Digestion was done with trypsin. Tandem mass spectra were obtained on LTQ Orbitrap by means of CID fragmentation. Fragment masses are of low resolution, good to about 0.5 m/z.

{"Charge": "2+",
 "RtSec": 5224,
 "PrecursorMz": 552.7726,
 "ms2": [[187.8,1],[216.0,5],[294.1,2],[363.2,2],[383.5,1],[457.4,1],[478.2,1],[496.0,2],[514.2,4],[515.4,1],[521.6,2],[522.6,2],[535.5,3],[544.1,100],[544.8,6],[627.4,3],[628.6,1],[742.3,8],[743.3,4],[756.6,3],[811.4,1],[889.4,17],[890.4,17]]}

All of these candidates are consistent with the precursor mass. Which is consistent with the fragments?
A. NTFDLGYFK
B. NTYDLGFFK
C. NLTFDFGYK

A.

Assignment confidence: 0.99
Annotation:
544.1 p-H2O++
889.4 y7
742.3 y6
216.0 b2
743.3 y6 M+1
514.2 y4
627.4 y5
294.1 y2
478.2 b4
628.6 y5 M+1
811.4 b7